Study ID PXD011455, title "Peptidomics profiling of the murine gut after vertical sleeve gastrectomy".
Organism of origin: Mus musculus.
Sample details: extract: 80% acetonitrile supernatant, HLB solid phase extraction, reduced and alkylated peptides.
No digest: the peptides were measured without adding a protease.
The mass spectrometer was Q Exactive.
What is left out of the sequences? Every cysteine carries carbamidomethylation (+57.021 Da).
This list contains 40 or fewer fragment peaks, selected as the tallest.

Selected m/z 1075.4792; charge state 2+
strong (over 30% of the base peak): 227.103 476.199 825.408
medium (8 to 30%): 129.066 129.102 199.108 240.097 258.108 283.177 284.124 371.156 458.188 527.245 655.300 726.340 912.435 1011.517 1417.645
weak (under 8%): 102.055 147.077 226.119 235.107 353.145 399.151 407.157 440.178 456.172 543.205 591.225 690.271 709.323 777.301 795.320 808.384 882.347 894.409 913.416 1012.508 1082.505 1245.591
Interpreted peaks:
102.055,a1
240.097,b2-H2O
258.108,b2
283.177,int PGK
284.124,int PEG
371.156,int PEGS
399.151,int GDPE
407.157,int SFGD
458.188,y5-H2O
476.199,y5
527.245,int PGKED
591.225,y6
655.300,int PGKEDQ
777.301,y8-H2O
795.320,y8
882.347,y9
1082.505,b10
Match: EQPGKEDQAVSVSFGDPEGSS
Assignment confidence: 90%
PTMs: none; Matched intensity: 52%; Cleavages seen: 6 of 20; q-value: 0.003; Observed mass: 2148.944 Da; Residues whose order the peaks leave open: E1-Q2, P3-V10, S11-V12, F14-G15, P17-S21